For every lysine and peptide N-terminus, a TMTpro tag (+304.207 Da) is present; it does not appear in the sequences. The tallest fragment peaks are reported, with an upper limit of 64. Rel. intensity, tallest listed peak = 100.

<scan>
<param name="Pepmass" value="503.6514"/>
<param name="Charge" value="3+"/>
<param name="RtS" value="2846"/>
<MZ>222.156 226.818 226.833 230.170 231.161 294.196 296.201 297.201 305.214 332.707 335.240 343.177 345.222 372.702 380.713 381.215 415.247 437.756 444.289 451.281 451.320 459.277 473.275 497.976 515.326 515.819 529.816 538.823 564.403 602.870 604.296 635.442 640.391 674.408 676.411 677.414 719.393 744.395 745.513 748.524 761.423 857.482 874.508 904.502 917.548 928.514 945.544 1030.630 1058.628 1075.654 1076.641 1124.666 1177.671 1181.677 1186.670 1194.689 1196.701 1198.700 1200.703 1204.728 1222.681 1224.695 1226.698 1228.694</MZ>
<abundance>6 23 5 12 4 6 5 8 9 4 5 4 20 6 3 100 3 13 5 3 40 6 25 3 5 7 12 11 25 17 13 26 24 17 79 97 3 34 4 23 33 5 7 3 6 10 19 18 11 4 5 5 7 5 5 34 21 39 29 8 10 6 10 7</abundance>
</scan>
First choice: RANDIALK
Confidence: 0.99
Formula: C54[13C]14H119N15[15N]4O18; Theoretical neutral mass: 1507.9332 Da; Backbone bonds with an ion: 5 of 7; Residues whose order the peaks leave open: A2-D4
Ion assignments:
231.16	b1++
305.21	intact tag
372.70	b4-NH3++
381.22	b4++
437.76	b5++
451.32	y1
473.28	b6++
497.98	p-NH3+++
515.33	b2-NH3
515.82	y7-H2O++
529.82	b7++
564.40	y2
635.44	y3
744.40	b4-NH3
748.52	y4
761.42	b4
857.48	b5-NH3
874.51	b5
917.55	a6
928.51	b6-NH3
945.54	b6
1030.63	y7-H2O
1058.63	b7

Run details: The peptides come from proteins digested with trypsin. The data come from Orbitrap Fusion Lumos.